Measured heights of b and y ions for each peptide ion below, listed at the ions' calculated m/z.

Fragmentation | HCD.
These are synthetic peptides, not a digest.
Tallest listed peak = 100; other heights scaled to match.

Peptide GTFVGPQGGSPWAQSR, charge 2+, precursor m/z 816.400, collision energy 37
159.076=4 (b2)
175.119=17 (y1)
262.151=15 (y2)
306.145=17 (b3)
390.210=16 (y3)
405.213=2 (b4)
461.247=21 (y4)
585.786=12 (y11^2+)
614.297=2 (y12^2+)
647.326=7 (y5)
744.367=67 (b8)
831.411=17 (y7)
888.421=28 (b10)
945.454=98 (y9)
1073.512=22 (y10)
1170.565=55 (y11)
1171.553=24 (b12)
1227.587=100 (y12)
1326.655=9 (y13)

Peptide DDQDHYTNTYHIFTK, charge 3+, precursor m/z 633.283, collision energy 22
147.113=32 (y1)
231.061=21 (b2)
248.160=19 (y2)
323.190=37 (y5^2+)
359.120=7 (b3)
395.229=30 (y3)
404.721=20 (y6^2+)
438.162=7 (b7^2+)
455.245=24 (y7^2+)
474.147=8 (b4)
495.183=9 (b8^2+)
508.313=33 (y4)
512.267=15 (y8^2+)
545.707=37 (b9^2+)
562.790=12 (y9^2+)
611.206=13 (b5)
644.322=28 (y10^2+)
645.372=100 (y5)
695.768=55 (b11^2+)
712.852=50 (y11^2+)
752.310=28 (b12^2+)
770.365=47 (y12^2+)
774.269=10 (b6)
808.435=35 (y6)
825.845=30 (b13^2+)
834.394=25 (y13^2+)
875.317=10 (b7)
876.368=54 (b14^2+)
909.483=16 (y7)
989.360=15 (b8)
1090.407=21 (b9)
1253.471=11 (b10)

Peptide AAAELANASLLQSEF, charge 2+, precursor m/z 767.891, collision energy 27
143.081=28 (b2)
166.086=100 (y1)
214.119=36 (b3)
295.129=33 (y2)
343.161=71 (b4)
382.161=64 (y3)
456.245=82 (b5)
510.219=59 (y4)
527.282=66 (b6)
623.304=39 (y5)
641.325=40 (b7)
712.362=78 (b8)
736.388=13 (y6)
799.394=34 (b9)
823.420=21 (y7)
894.457=91 (y8)
912.479=59 (b10)
1025.563=54 (b11)
1079.537=7 (y10)
1153.621=19 (b12)
1240.653=9 (b13)

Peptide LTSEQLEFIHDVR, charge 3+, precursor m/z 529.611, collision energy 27
175.119=4 (y1)
215.139=30 (b2)
263.640=3 (y4^2+)
274.187=35 (y2)
320.182=2 (y5^2+)
389.214=8 (y3)
393.716=5 (y6^2+)
458.238=9 (y7^2+)
514.780=10 (y8^2+)
526.273=18 (y4)
559.272=3 (b5)
578.809=15 (y9^2+)
639.357=9 (y5)
643.330=12 (y10^2+)
686.846=100 (y11^2+)
737.370=42 (y12^2+)
786.426=12 (y6)
915.468=12 (y7)
1028.552=7 (y8)
1156.611=2 (y9)

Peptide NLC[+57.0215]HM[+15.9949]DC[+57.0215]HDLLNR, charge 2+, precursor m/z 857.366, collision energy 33
175.119=42 (y1)
228.134=54 (b2)
289.162=38 (y2)
388.165=35 (b3)
402.246=23 (y3)
515.330=100 (y4)
525.224=31 (b4)
630.357=38 (y5)
663.788=42 (y10^2+)
672.259=12 (b5)
743.803=50 (y11^2+)
767.416=38 (y6)
787.286=12 (b6)
800.345=19 (y12^2+)
927.447=62 (y7)
1042.474=81 (y8)
1084.376=8 (b8)
1189.509=27 (y9)
1199.403=12 (b9)
1312.487=8 (b10)
1326.568=19 (y10)
1486.598=19 (y11)

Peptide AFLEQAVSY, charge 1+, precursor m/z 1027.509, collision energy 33
182.081=7 (y1)
219.113=99 (b2)
269.113=27 (y2)
332.197=64 (b3)
368.182=9 (y3)
461.239=52 (b4)
589.298=46 (b5)
660.335=100 (b6)
759.404=24 (b7)
846.436=8 (b8)

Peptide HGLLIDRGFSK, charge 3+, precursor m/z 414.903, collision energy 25
147.113=21 (y1)
195.088=28 (b2)
234.145=11 (y2)
297.672=20 (y5^2+)
308.172=16 (b3)
403.238=15 (b7^2+)
411.727=6 (y7^2+)
421.256=24 (b4)
431.748=6 (b8^2+)
438.235=5 (y4)
468.269=17 (y8^2+)
505.283=41 (b9^2+)
524.811=21 (y9^2+)
534.340=4 (b5)
548.799=84 (b10^2+)
553.322=100 (y10^2+)
594.336=4 (y5)
649.367=9 (b6)
709.363=11 (y6)
822.447=12 (y7)
935.531=7 (y8)

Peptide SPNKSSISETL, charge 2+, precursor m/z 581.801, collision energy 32
132.102=33 (y1)
185.092=16 (b2)
233.150=100 (y2)
299.135=3 (b3)
357.693=2 (b7^2+)
362.192=3 (y3)
401.209=4 (b8^2+)
427.230=17 (b4)
449.224=3 (y4)
465.730=14 (b9^2+)
514.262=10 (b5)
516.254=13 (b10^2+)
538.285=11 (y10^2+)
601.294=10 (b6)
714.378=34 (b7)
801.410=22 (b8)
864.467=2 (y8)
930.453=48 (b9)
978.510=6 (y9)
1031.500=14 (b10)